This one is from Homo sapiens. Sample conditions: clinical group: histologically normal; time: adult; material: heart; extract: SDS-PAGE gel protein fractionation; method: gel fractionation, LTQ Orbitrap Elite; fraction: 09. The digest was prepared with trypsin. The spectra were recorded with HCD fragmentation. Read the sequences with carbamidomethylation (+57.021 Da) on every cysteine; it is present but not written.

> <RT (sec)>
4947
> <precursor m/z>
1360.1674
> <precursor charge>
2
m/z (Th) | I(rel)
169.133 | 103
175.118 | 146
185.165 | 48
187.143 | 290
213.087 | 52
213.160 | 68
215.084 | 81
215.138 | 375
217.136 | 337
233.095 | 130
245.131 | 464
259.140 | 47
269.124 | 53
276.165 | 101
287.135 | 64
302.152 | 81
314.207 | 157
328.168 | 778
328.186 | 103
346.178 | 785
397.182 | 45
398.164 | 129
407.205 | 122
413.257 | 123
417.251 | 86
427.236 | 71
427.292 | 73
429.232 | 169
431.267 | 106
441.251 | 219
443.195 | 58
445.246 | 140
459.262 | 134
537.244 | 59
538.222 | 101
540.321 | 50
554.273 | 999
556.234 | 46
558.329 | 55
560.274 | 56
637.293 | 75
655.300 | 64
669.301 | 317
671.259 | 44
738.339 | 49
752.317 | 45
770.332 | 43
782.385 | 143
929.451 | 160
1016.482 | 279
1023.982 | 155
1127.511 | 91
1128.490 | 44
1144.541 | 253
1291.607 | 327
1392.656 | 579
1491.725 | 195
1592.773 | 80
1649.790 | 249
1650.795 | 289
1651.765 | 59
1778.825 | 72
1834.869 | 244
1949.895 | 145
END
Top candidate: IMTLVDPN[+0.9840]GQGTVTFQSFIDFMTR
Confidence: fairly confident
Modified residues: deamidation on N8
Calculated mass: 2718.3033 Da
Precursor mass error: +6.2 ppm
Intensity explained: 88%
Backbone bonds with an ion: 21 of 23
Protein match: Alpha-actinin-2 (ACTN2, P35609)
Species: Homo sapiens
Precursor neutral mass: 2718.320 Da
Order not shown by the fragments: I1-M2, G9-Q10
Assignments: y1 (175.118) | LV-CO internal (185.165) | TL-CO internal (187.143) | DP internal (213.087) | LV internal (213.160) | MT-H2O internal (215.084) | TL internal (215.138) | a2 (217.136) | MT internal (233.095) | b2 (245.131) | y2-NH3 (259.140) | QGT-H2O internal (269.124) | y2 (276.165) | QGT internal (287.135) | TLV internal (314.207) | b3-H2O (328.168) | LVD internal (328.186) | b3 (346.178) | PN[+0.9840]GQ internal (398.164) | y3 (407.205) | TLVD internal (429.232) | a4 (431.267) | b4-H2O (441.251) | MTLV internal (445.246) | b4 (459.262) | y4-NH3 (537.244) | b5-H2O (540.321) | y4 (554.273) | PN[+0.9840]GQGT internal (556.234) | b5 (558.329) | y5 (669.301) | y6 (782.385) | y7 (929.451) | y8 (1016.482) | y18 2+ (1023.982) | y9-NH3 (1127.511) | y9 (1144.541) | y10 (1291.607) | y11 (1392.656) | y12 (1491.725) | y13 (1592.773) | y14 (1649.790) | y14 iso1 (1650.795) | y16 (1834.869) | y17 (1949.895)